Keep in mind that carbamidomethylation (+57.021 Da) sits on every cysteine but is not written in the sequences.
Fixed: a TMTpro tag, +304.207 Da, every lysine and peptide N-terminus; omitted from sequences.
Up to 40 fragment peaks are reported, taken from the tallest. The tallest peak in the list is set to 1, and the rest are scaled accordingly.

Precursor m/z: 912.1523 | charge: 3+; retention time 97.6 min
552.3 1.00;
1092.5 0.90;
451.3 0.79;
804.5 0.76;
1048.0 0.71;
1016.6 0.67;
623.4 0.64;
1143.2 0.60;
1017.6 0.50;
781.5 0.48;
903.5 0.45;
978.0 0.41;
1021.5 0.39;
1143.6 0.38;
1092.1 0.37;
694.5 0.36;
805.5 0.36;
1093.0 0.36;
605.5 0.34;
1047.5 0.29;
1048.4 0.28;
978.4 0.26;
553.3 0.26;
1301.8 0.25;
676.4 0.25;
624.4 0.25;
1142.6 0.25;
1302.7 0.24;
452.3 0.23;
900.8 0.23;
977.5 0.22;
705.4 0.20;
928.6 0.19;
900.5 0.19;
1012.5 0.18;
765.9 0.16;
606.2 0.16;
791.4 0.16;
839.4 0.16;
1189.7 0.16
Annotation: 451.3 = y(1) | 552.3 = y(2) | 623.4 = y(3) | 694.5 = y(4) | 781.5 = y(5) | 928.6 = y(6) | 606.2 = b(3) | 705.4 = b(4) | 804.5 = b(5) | 903.5 = b(6) | 1016.6 = b(7) | 1301.8 = b(10) | 765.9 = b(12)++ | 839.4 = b(13)++ | 978.0 = b(15)++ | 1021.5 = b(16)++ | 1092.5 = b(18)++ | 1142.6 = b(19)++ | 676.4 = y(4)-H2O | 1047.5 = b(17)-H2O++ | 1012.5 = b(16)-H2O++ or b(16)-NH3++ | 452.3 = y(1) 13C | 553.3 = y(2) 13C | 624.4 = y(3) 13C | 805.5 = b(5) 13C | 1017.6 = b(7) 13C
Peptide candidates:
* DADVVVLGDINDFEFSAATK, confident, 99%
Mods: only the fixed ones
Elemental formula: C110[13C]14H194N24[15N]4O40
Error: -0.3 ppm
Share of listed intensity explained: 70%
Bonds covered: 14 of 19
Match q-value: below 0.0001
Precursor neutral mass: 2733.435 Da
Order not fixed by the main ion series: D1-D3, G8-I10, N11-D12

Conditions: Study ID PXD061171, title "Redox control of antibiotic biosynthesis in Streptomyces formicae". Source species: Streptomyces formicae. Conditions of this sample: material: whole-cell biomass; medium: SFM agar; time: 5 days growth. Proteolysis was carried out with trypsin. Instrument: Orbitrap Eclipse (fragmentation by CID). Expect fragment mass errors of up to 0.5 m/z.